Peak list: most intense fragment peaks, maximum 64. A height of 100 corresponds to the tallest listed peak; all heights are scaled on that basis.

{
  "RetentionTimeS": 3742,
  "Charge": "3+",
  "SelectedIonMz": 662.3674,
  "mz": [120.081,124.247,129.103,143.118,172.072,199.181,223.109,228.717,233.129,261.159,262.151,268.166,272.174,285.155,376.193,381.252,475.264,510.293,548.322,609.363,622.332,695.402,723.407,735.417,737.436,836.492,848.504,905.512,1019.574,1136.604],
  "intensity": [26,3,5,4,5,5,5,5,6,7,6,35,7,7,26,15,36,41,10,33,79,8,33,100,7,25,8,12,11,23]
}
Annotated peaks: 262.151 [y2], 376.193 [y3], 475.264 [y4], 622.332 [y5], 735.417 [y6], 848.504 [y7], 905.512 [y8], 1019.574 [y9], 510.293 [y9++], 172.072 [internal NG], 261.159 [internal LF], 285.155 [internal NGI], 120.081 [Imm-F]
Likeliest peptide: [Acetyl]-GGLLEVNLQNGILFVNSR - good
Modified residues: acetylation on the N-terminus
Chemical formula: C88H145N25O27
Monoisotopic mass: 1984.0742 Da
Backbone bonds with an ion: 8 of 17
Protein: Protocadherin alpha-4 (PCDHA4, Q9UN74)
Order taken from the database: G1-Q9, S17-R18

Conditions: Sample species: Homo sapiens. Proteins were subjected to digestion with trypsin. Fragmentation technique: HCD.